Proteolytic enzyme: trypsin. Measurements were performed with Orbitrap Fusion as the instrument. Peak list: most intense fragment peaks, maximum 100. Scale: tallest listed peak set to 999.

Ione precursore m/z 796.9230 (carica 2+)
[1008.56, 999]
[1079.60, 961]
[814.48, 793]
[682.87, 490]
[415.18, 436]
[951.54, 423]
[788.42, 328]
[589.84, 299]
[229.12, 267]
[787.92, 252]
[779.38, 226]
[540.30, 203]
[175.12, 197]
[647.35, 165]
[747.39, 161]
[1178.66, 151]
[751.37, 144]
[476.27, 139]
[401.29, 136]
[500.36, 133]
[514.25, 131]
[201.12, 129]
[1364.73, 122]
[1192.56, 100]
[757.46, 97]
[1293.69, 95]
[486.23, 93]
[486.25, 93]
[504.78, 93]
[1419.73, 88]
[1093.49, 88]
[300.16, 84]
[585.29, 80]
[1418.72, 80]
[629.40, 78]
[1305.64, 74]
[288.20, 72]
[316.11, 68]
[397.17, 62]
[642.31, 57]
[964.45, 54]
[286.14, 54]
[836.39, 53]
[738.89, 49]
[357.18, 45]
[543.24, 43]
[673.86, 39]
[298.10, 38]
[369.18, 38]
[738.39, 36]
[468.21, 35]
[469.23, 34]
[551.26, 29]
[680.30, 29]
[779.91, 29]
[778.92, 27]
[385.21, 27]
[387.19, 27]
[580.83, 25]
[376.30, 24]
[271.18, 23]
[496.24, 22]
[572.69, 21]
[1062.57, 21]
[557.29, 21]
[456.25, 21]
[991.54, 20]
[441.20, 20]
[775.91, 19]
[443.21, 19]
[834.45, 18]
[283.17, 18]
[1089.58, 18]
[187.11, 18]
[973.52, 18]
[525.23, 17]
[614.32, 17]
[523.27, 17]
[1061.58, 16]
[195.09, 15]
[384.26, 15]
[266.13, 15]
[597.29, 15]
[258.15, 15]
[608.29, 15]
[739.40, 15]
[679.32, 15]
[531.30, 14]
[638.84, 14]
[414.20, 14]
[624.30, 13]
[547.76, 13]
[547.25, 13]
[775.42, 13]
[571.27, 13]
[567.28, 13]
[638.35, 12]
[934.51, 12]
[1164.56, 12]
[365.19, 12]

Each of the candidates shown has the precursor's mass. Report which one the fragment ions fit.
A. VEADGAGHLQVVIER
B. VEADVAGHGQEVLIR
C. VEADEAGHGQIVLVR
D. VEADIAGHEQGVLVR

The answer is VEADVAGHGQEVLIR, option B.

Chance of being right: 99%
Assignments: 175.12 is y1, 288.20 is y2, 401.29 is y3, 500.36 is y4, 629.40 is y5, 757.46 is y6, 814.48 is y7, 951.54 is y8, 476.27 is y8^2, 1008.56 is y9, 504.78 is y9^2, 1079.60 is y10, 540.30 is y10^2, 1178.66 is y11, 589.84 is y11^2, 1293.69 is y12, 647.35 is y12^2, 1364.73 is y13, 682.87 is y13^2, 747.39 is y14^2, 229.12 is b2, 300.16 is b3, 415.18 is b4, 514.25 is b5, 585.29 is b6, 642.31 is b7, 779.38 is b8, 836.39 is b9, 964.45 is b10, 1093.49 is b11, 547.25 is b11^2, 1192.56 is b12, 1305.64 is b13, 1418.72 is b14, 271.18 is y2-17, 384.26 is y3-17, 934.51 is y8-17, 991.54 is y9-17, 1062.57 is y10-17, 531.30 is y10-18^2, 580.83 is y11-18^2, 638.35 is y12-18^2, 638.84 is y12-17^2, 673.86 is y13-18^2, 738.39 is y14-18^2, 397.17 is b4-18, 496.24 is b5-18, 567.28 is b6-18, 624.30 is b7-18, 201.12 is a2, 387.19 is a4, 486.25 is a5, 557.29 is a6, 614.32 is a7, 751.37 is a8, 1164.56 is a12, 787.92 is precursor-18^2, 195.09 is GH internal, 266.13 is AGH internal, 286.14 is ADV internal, 298.10 is EAD-18 internal, 316.11 is EAD internal, 357.18 is QEV internal, 365.19 is VAGH internal, 414.20 is GQEV internal, 547.76 is b11^2 isotope, 738.89 is y14-18^2 isotope, 788.42 is precursor-18^2 isotope, 1419.73 is b14 isotope